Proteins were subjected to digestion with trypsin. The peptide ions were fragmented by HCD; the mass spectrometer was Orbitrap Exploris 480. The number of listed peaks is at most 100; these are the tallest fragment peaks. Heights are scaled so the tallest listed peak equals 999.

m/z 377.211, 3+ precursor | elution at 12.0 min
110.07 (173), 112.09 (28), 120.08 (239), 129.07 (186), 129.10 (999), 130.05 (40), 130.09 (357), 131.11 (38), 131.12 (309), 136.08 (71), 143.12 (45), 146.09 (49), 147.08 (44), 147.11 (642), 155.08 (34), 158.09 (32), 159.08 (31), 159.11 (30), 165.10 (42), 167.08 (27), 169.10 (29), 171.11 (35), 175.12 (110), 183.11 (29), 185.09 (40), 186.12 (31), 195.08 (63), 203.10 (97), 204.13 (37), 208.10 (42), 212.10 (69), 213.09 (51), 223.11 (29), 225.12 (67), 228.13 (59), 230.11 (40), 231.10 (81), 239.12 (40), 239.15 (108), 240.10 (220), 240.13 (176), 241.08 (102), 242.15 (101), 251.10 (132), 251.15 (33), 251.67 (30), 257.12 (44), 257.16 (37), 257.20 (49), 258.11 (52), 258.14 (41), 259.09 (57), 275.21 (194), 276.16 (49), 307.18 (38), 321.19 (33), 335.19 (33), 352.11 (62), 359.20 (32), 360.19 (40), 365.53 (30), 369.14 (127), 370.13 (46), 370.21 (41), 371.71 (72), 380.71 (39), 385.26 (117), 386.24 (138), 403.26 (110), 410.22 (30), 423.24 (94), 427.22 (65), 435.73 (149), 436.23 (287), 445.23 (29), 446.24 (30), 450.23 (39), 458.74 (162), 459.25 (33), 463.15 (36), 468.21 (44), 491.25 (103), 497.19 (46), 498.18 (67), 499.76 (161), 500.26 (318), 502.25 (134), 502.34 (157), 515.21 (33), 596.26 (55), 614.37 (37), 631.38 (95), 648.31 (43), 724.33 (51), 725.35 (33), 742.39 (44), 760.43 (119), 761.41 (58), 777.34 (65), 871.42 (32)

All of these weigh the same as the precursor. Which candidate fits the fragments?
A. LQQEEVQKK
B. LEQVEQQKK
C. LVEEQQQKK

The answer is A.

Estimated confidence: very strong
Fragment assignments: y1-H2O at 129.10; y1-NH3 at 130.09; y1 at 147.11; b2-NH3 at 225.12; b2 at 242.15; y4(2+) at 251.67; y2-H2O at 257.20; y2 at 275.21; y5-H2O(2+) at 307.18; b3 at 370.21; y6-H2O(2+) at 371.71; y6(2+) at 380.71; y3-H2O at 385.26; y3-NH3 at 386.24; y3 at 403.26; y7-H2O(2+) at 435.73; y7-NH3(2+) at 436.23; y8-H2O(2+) at 499.76; y8-NH3(2+) at 500.26; y4 at 502.34; internal QQEE at 515.21; y5 at 631.38; y6 at 760.43